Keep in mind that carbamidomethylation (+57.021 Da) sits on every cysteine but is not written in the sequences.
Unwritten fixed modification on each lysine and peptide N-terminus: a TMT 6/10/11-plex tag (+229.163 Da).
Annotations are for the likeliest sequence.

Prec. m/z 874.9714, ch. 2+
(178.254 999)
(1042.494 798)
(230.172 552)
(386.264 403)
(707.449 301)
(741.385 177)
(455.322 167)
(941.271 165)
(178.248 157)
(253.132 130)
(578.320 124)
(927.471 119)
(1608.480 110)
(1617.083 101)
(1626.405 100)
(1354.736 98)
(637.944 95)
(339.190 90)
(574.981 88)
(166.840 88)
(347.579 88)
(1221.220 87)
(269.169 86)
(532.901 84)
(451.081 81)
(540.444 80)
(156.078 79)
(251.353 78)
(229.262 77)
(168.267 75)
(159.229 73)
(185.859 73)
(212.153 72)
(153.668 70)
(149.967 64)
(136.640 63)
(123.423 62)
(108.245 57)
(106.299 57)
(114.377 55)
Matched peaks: y1 156.08; tag ion 230.17; y2 253.13; b3 578.32; y4 707.45; b4 741.39; b5 927.47; b6 1042.49
First choice: SFNYWDPKPH
Chance of being right: 0.99
Calculated monoisotopic mass: 1747.9088 Da; Error: +11.1 ppm; Share of listed intensity explained: 36%; Cleavages seen: 6 of 9; Source protein: 4Fe-4S ferredoxin iron-sulfur binding domain protein (Dhaf_0259, B8G0Q8); Taxon: Desulfitobacterium hafniense; Measured neutral mass: 1747.928 Da; Termini: one end was not made by the enzyme

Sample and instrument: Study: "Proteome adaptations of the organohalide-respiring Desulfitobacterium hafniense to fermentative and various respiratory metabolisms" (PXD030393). Sample origin: Desulfitobacterium hafniense DCB-2. enzyme=trypsin. Acquisition details: instrument Orbitrap Fusion Lumos, fragmentation HCD.